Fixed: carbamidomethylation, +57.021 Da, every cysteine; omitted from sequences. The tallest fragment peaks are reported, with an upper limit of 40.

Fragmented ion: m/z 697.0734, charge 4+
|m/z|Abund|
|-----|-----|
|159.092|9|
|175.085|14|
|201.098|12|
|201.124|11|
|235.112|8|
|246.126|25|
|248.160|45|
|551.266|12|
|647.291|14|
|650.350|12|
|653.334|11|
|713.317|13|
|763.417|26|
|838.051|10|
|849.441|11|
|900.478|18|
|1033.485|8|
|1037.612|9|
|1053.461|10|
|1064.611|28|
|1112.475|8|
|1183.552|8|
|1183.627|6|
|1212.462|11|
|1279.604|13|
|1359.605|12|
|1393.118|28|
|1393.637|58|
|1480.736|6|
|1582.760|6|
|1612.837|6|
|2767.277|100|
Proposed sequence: WAENFPHCDGIM(ox)QSPVHIVTSDTK (60%)
Assigned peaks: y2 = 248.160; y7 = 763.417; y8 = 900.478; y5 = 551.266; W immonium = 159.092; y11 = 1183.627

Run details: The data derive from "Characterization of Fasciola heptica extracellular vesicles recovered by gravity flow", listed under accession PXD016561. Organism(s): Fasciola hepatica. The sample: material: extracellular vesicles from excretory-secretory products; time: adult stage, 5 h culture; extract: gravity flow dialysis isolation. The protein sample was treated with trypsin for digestion.